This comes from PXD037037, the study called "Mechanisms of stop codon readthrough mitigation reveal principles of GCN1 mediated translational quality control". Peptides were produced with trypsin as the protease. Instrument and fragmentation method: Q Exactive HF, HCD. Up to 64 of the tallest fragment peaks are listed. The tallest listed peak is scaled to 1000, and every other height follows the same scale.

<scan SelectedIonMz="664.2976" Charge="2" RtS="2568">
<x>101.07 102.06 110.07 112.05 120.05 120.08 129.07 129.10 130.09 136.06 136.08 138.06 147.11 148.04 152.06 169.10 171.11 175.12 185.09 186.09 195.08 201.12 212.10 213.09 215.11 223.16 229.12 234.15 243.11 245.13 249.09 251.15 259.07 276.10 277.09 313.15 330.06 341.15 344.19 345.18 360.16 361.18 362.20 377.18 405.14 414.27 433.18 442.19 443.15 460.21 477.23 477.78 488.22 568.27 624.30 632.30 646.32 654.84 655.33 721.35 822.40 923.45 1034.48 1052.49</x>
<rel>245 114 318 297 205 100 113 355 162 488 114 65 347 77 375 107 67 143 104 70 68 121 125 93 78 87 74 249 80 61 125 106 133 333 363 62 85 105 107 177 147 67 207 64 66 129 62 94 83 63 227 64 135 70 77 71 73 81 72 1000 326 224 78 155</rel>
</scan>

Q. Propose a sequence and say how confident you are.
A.
  GAM[Oxidation]ETTPFDQSK	confident, 99%

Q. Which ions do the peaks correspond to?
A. 721.35 -> y6+; 277.09 -> int(M[Oxidation]E); 129.10 -> y1-H2O+; 147.11 -> y1+; 276.10 -> b3+; 822.40 -> y7+; 234.15 -> y2+; 101.07 -> a2+; 477.23 -> y4+; 923.45 -> y8+; 362.20 -> y3+; 345.18 -> y3-NH3+; 130.09 -> y1-NH3+; 1052.49 -> y9+; 488.22 -> int(PFDQ); 259.07 -> int(M[Oxidation]E-H2O); 212.10 -> b3-CH4SO+; 249.09 -> int(M[Oxidation]E-CO); 102.06 -> immonium E; 129.07 -> b2+; 344.19 -> y3-H2O+; 341.15 -> b4-CH4SO+; 120.08 -> immonium F; 442.19 -> b5-CH4SO+; 1034.48 -> y9-H2O+; 624.30 -> y5+; 632.30 -> parent-CH4SO++; 361.18 -> y6++; 405.14 -> b4+; 460.21 -> y4-NH3+; 245.13 -> int(PF)